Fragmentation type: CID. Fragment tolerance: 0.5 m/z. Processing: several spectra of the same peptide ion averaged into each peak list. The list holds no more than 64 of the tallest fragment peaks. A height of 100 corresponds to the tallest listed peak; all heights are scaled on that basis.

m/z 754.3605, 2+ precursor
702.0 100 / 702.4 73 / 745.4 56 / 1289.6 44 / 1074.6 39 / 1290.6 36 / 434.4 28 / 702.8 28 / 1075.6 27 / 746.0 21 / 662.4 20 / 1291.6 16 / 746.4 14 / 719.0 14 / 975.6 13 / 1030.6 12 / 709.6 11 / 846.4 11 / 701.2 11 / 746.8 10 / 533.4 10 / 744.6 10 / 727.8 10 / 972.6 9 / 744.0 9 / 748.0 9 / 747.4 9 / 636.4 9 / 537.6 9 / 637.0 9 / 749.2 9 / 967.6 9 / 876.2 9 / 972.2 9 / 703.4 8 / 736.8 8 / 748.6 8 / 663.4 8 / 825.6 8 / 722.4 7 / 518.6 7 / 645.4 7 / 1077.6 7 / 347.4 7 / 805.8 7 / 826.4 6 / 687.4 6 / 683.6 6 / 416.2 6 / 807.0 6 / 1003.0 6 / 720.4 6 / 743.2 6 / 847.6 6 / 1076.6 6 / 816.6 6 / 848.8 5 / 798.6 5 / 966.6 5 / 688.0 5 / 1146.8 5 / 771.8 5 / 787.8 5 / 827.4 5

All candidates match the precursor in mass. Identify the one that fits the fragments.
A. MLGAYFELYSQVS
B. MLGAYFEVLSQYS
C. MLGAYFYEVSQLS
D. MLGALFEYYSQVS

C. How many b and y ions does each candidate match? 3 for A, 3 for B, 11 for C and 1 for D.

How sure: 99%
Peaks accounted for:
745.4  precursor-H2O++
1289.6  b11
1074.6  b9
1290.6  b11 isotope
434.4  y4
1075.6  b9 isotope
662.4  y6
975.6  b8
846.4  b7
533.4  y5
972.6  y8
663.4  y6 isotope
825.6  y7
645.4  y6-NH3
347.4  y3
683.6  b6
416.2  y4-H2O
847.6  b7 isotope